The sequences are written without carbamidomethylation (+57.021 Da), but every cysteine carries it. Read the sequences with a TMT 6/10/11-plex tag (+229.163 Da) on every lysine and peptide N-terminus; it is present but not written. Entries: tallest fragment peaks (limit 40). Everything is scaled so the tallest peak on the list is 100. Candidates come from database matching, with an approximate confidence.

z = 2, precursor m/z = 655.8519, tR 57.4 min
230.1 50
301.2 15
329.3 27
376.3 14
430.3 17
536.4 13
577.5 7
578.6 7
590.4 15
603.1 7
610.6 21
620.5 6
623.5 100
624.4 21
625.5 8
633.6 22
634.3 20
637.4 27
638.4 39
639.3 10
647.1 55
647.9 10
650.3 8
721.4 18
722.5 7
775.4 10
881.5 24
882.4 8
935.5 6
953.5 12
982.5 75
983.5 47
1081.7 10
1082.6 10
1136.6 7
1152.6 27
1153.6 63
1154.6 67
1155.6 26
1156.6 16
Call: VTCANCK
ID confidence: 99%
Elemental formula: C48[13C]8H97N13[15N]2O16S2 | Calculated monoisotopic mass: 1309.6888 Da | Precursor error: +0.3 ppm | Species: Homo sapiens | Residues the ladder does not order: none
Fragment matches:
376.3,y1
536.4,y2
650.3,y3
721.4,y4
881.5,y5
982.5,y6
329.3,b1
430.3,b2
590.4,b3
775.4,b5
935.5,b6
301.2,a1
647.1,parent-H2O 2+
722.5,y4 iso1
882.4,y5 iso1
983.5,y6 iso1

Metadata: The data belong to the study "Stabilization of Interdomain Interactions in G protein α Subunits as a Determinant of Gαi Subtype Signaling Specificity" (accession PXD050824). Taxon: Homo sapiens. Proteolytic enzyme: trypsin. The instrument in this experiment was Orbitrap Fusion; ions were fragmented by CID. Fragment tolerance: 0.5 m/z.